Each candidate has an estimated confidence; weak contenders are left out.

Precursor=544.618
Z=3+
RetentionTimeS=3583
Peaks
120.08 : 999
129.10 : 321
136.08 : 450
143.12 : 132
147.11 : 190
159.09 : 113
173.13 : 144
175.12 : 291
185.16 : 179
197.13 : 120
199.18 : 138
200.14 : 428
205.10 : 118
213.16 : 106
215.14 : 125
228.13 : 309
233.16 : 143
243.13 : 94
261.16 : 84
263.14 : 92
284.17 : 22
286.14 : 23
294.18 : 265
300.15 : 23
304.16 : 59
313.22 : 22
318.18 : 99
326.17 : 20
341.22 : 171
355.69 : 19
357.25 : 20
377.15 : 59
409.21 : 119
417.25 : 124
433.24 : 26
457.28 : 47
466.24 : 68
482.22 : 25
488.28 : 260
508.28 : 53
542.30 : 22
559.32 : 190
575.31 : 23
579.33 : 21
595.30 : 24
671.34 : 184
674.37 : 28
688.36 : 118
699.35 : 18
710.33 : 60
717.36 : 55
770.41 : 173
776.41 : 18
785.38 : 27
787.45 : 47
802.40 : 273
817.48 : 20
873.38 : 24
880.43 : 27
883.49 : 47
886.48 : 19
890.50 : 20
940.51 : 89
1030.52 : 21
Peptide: NIIFNDINEAALQ[Deamidated]R
Probability: 0.99
Chemical formula: C71H114N20O24
Intensity explained: 53%
Neutral mass: 1630.832 Da
Annotated peaks:
175.12	y1
304.16	y2
417.25	y3
559.32	y5
688.36	y6
802.40	y7
1030.52	y9
228.13	b2
341.22	b3
488.28	b4
717.36	b6
542.30	y5-NH3
671.34	y6-NH3
785.38	y7-NH3
699.35	b6-H2O
200.14	a2
313.22	a3
215.14	int(LQ[Deamidated]-CO)
233.16	int(IF-CO)
243.13	int(LQ[Deamidated])
261.16	int(IF)
377.15	int(FND)
120.08	immonium F

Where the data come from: The proteins underwent trypsin digestion. Mass spectrometer used: Q Exactive HF.